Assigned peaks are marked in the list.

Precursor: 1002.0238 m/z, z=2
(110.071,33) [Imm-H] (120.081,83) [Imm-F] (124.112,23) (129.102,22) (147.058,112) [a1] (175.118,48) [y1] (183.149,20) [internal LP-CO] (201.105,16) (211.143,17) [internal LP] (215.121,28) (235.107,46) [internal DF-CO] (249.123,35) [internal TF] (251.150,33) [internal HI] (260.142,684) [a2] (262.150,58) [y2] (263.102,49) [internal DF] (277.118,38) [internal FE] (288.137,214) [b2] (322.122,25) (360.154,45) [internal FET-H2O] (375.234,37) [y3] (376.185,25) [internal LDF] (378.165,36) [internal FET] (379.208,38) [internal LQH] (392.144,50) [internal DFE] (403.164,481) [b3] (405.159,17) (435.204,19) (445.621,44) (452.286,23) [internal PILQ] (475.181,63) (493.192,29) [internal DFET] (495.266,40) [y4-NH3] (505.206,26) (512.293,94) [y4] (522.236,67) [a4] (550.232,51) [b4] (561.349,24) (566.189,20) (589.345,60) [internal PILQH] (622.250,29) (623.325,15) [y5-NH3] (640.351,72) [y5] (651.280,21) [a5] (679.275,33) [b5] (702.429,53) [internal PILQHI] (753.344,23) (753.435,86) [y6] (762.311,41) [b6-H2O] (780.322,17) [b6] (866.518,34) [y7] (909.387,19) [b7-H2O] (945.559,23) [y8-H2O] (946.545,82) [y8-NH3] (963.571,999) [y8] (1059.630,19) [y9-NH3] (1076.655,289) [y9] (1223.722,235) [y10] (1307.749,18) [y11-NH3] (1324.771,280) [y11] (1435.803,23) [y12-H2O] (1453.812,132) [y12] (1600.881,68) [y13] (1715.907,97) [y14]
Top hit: (+43.01)-MLDFETFLPILQHISR
Confidence: 0.99
Modified residues: carbamylation on the N-terminus | Theoretical neutral mass: 2002.0346 Da | Mass error: -0.8 ppm | Organism: Homo sapiens | Measured neutral mass: 2002.033 Da

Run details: The sample derives from Homo sapiens. Sample details: clinical group: histologically normal; time: fetal; material: heart; extract: SDS-PAGE gel protein fractionation; method: gel fractionation, LTQ Orbitrap Velos; fraction: 20. Peptides were generated by digestion with trypsin. Frag. method: HCD.